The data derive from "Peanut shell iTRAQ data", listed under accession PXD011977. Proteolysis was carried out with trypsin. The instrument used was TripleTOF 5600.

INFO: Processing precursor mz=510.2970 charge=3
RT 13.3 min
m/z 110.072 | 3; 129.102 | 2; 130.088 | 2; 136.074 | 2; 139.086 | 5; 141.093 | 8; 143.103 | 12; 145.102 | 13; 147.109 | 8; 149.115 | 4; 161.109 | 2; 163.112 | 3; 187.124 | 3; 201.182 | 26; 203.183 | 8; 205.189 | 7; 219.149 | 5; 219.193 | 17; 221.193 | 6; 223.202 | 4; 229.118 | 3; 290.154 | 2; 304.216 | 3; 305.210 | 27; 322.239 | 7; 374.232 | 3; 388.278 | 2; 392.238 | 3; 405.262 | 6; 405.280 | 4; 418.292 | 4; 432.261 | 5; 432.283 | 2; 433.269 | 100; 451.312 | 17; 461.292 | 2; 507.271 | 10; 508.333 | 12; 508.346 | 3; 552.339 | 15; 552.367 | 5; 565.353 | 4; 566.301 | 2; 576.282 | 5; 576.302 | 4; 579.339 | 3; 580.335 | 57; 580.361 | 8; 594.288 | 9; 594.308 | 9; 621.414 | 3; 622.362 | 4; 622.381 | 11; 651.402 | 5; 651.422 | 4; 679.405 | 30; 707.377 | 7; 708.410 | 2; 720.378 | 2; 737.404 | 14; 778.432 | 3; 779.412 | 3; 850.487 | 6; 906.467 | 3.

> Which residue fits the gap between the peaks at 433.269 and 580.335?
For a gap of 147.066, the match is phenylalanine (F), with residue mass 147.068.

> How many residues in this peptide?
Its length is 8 residues.

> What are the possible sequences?
(itraq8)-QFVIDGNK(itraq8)
Estimated probability: 0.99
Alternative assignments: none

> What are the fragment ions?
b1+ (433.269); b2+ (580.335); b3+ (679.405); whole tag (305.210); y1+ (451.312); a2+ (552.339); y4+ (737.404); y3+ (622.381); y5+ (850.487); a3+ (651.402); a1+ (405.280); y2+ (565.353); int(ID) (229.118); y4-NH3+ (720.378)

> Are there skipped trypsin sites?
No site was missed.